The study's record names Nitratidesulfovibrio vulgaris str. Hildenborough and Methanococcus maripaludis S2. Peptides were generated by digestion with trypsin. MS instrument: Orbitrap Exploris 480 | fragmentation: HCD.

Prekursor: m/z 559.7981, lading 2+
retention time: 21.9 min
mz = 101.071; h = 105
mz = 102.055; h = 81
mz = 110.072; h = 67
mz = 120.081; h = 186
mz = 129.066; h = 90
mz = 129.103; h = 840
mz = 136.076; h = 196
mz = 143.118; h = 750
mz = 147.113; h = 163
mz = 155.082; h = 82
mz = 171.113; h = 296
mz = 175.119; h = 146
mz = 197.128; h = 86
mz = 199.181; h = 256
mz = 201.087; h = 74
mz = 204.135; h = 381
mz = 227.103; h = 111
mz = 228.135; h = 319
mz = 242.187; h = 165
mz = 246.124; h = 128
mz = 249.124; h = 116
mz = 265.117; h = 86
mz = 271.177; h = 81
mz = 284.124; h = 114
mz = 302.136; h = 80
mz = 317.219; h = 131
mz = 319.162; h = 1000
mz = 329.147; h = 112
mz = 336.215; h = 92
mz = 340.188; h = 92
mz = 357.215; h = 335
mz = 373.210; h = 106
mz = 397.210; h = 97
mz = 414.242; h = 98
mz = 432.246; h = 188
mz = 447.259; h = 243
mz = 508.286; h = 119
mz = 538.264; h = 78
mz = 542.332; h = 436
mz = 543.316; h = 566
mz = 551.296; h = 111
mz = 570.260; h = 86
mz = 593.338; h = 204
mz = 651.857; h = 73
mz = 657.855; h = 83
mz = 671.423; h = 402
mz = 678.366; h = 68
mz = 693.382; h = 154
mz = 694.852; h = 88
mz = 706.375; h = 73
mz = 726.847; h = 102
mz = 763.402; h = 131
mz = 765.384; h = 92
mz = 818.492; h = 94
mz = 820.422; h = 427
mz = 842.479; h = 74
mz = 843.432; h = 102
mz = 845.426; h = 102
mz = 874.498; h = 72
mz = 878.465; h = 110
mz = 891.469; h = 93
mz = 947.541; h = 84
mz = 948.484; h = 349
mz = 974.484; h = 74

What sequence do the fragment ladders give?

The neutral mass is 1117.582 Da for the 2+ precursor at m/z 559.7981.

Start at 19.018 (water plus a proton) and follow the y series from the C-terminus:
y1 147.113: +128.095 = K
y2 204.135: +57.022 = G
y3 317.219: +113.084 = L/I
y5 543.316: +226.097 = perhaps E + P (order unknown)
y6 706.375: +163.059 = Y
y7 763.402: +57.027 = G
y8 820.422: +57.020 = G
y9 891.469: +71.047 = A
y10 948.484: +57.015 = G
The whole peptide (MH+) lies 170.10 above the last y ion, matching perhaps A + V, or G + L/I (order unknown)

Reading from the N-terminal end, the b series starts at a proton (1.007):
b2 171.113: +170.106 = perhaps A + V, or G + L/I (order unknown)
b3 228.135: +57.022 = G

What the steps support is [170.106]GAGGY[226.097]LGK; they leave the rest open. Read L as L or I.

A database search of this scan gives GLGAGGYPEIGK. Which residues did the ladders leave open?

The gap of 170.106 is GL, calculated 170.106.
The gap of 226.097 is PE, calculated 226.095.
Whole peptide: calculated 1117.577 Da, measured 1117.582.

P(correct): 0.99
What each peak is: 102.06 is immonium E | 129.10 is y1-H2O | 136.08 is immonium Y | 143.12 is a2 | 147.11 is y1 | 171.11 is b2 | 204.14 is y2 | 228.14 is b3 | 317.22 is y3 | 340.19 is internal PEI | 397.21 is internal PEIG | 543.32 is y5 | 706.38 is y6 | 763.40 is y7 | 820.42 is y8 | 891.47 is y9 | 948.48 is y10